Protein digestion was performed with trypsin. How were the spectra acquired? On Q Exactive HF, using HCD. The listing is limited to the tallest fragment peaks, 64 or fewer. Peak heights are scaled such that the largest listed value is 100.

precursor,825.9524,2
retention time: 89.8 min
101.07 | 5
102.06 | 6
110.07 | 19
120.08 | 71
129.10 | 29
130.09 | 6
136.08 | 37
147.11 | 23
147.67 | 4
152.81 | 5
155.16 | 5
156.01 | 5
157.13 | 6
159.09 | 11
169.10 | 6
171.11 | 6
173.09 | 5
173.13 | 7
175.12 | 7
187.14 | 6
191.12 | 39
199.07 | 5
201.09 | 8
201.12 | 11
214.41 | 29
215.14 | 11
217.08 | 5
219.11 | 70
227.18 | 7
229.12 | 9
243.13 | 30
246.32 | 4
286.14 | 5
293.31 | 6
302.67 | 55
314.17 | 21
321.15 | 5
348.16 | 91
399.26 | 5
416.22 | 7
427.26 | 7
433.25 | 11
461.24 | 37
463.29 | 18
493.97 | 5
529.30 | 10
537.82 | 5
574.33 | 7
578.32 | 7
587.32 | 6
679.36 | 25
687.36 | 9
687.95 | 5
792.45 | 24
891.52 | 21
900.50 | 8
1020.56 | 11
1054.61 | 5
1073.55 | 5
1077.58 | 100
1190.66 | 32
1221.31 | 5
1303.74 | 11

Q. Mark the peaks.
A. 147.11 = y1 | 463.29 = y4 | 578.32 = y5 | 679.36 = y6 | 792.45 = y7 | 891.52 = y8 | 1020.56 = y9 | 1077.58 = y10 | 1190.66 = y11 | 1303.74 = y12 | 219.11 = b2 | 348.16 = b3 | 461.24 = b4 | 574.33 = b5 | 129.10 = y1-H2O | 130.09 = y1-NH3 | 587.32 = y11-NH3²⁺ | 191.12 = a2 | 433.25 = a4 | 171.11 = int. LG | 173.09 = int. AE-CO | 187.14 = int. LT-CO | 199.07 = int. TD-H2O | 201.09 = int. AE | 201.12 = int. EV-CO | 215.14 = int. LT | 217.08 = int. TD | 227.18 = int. LL | 229.12 = int. EV | 243.13 = int. EL | 286.14 = int. GEV | 314.17 = int. AEL | 427.26 = int. AELL | 102.06 = imm E | 120.08 = imm F

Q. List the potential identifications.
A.
#1 FAELLGEVLTDSTKK: 99%